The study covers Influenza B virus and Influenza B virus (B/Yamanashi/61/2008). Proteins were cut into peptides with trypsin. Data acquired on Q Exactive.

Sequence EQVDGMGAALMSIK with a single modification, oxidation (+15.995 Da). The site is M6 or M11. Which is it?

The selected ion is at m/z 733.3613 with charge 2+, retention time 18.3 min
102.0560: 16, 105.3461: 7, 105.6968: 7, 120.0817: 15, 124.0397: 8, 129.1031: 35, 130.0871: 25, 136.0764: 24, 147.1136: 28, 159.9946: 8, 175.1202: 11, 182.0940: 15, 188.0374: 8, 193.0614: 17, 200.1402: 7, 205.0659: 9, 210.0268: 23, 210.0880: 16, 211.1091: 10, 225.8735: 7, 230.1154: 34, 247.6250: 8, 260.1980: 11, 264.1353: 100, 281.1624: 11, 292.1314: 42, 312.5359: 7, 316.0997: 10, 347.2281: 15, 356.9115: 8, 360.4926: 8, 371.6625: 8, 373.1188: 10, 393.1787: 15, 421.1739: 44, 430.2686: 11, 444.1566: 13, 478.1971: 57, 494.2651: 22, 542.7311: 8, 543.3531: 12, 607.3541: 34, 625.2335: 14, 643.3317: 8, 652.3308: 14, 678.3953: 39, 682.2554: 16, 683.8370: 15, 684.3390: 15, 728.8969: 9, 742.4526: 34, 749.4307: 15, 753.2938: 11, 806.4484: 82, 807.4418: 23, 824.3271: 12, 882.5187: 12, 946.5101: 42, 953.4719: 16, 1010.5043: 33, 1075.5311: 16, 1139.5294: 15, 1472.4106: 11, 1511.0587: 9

EQVDGMGAALM(ox)SIK, with M11 as the site. There is a fit between y(5) at 607.3541, y(6) at 678.3953 and y(8) at 806.4484 and M11, and none between y(5) at 607.3541, y(6) at 678.3953 and y(8) at 806.4484 and M6.

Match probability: 85%
Not ruled out: EVQDGMGAALM(ox)SIK 10%
Interpreted peaks (first sequence): 102.0560 a(1), 129.1031 y(1)-H2O, 130.0871 y(1)-NH3, 147.1136 y(1), 230.1154 a(2), 260.1980 y(2), 347.2281 y(3), 430.2686 y(4)-CH4SO, 494.2651 y(4), 543.3531 y(5)-CH4SO, 607.3541 y(5), 678.3953 y(6), 742.4526 y(8)-CH4SO, 749.4307 y(7), 806.4484 y(8)